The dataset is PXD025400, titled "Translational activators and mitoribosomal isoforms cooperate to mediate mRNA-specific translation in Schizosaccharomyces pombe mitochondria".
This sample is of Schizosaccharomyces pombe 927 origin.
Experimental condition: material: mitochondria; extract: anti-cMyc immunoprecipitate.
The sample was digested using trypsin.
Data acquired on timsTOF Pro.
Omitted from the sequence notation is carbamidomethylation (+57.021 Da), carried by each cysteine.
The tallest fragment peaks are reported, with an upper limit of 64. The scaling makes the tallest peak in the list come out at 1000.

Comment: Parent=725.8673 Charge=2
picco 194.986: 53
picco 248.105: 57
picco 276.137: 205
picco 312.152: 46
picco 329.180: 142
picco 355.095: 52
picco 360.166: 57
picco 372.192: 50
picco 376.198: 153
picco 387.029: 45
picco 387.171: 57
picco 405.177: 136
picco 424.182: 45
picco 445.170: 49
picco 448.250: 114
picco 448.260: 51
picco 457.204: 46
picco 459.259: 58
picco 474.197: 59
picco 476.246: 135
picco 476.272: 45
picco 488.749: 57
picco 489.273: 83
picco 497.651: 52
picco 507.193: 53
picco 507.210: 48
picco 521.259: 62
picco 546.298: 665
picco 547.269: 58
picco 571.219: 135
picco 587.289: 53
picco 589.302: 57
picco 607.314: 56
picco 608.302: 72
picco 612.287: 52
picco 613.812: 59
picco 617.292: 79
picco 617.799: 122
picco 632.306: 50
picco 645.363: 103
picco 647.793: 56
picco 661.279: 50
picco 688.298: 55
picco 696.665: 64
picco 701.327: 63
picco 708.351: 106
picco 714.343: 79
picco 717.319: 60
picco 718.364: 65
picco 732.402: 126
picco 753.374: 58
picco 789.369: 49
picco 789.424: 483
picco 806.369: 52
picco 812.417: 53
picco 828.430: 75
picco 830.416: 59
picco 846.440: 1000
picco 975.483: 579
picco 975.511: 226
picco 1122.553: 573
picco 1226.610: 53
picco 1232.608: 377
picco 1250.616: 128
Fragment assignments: 376.198: y3 | 489.273: y4 | 546.298: y5 | 645.363: y6 | 732.402: y7 | 789.424: y8 | 846.440: y9 | 975.483: y10 | 1122.553: y11 | 1250.616: y12 | 329.180: b3 | 476.246: b4 | 806.369: b8 | 828.430: y9-H2O | 1232.608: y12-H2O | 617.292: y12-NH3++ | 312.152: b3-NH3 | 587.289: b5-H2O | 701.327: b7-H2O | 405.177: int. QFE
What it could be:
1. SLQFEGGSVGLSNR	0.99
PTMs: none; Calculated mass: 1449.7212 Da; Mass error: -0.8 ppm; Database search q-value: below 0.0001; Observed mass: 1449.720 Da